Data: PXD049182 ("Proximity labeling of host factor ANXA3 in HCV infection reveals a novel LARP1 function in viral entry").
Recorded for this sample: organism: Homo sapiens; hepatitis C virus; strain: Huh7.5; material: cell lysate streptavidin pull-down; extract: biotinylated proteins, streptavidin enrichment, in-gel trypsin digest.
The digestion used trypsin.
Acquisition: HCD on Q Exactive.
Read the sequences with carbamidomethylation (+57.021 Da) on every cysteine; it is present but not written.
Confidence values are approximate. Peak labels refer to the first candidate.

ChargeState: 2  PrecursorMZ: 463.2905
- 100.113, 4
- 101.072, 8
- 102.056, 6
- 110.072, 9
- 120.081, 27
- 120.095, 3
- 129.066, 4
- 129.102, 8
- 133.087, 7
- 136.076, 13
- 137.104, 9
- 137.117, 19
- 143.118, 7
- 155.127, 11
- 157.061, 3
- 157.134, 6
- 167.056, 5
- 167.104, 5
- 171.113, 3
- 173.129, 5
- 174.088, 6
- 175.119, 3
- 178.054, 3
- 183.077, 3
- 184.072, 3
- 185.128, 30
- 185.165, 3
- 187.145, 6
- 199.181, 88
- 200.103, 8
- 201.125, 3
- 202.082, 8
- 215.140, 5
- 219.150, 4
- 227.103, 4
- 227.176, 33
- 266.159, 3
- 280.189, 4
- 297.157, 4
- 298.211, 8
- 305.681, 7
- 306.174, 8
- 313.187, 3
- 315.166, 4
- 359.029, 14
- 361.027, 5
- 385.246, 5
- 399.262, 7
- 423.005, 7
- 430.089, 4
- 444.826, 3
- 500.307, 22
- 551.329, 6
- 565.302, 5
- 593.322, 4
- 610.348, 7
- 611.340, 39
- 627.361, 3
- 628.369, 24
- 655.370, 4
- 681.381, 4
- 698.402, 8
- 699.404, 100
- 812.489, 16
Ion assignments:
mz,ion
185.128,y1 +R(+10)
399.262,y3 +TL
500.307,y4 +T
699.404,y6 +AQ
812.489,y7 +L
227.176,b2 +LL
298.211,b3 +A
628.369,b6 +QTT
305.681,y5-H2O^2
306.174,y5-NH3^2
611.340,b6-NH3
199.181,a2
187.145,int TL-CO
200.103,int AQ
215.140,int TL
313.187,int LAQ
101.072,imm(Q)
Peptide candidates: {"LLAQTTLR(+10)": "99%"}
Modified residues: a heavy SILAC label on R8
Elemental formula: C34[13C]6H74N8[15N]4O12
Calculated monoisotopic mass: 924.5632 Da
Mass error: +3.5 ppm
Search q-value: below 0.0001
Residues whose order the peaks leave open: none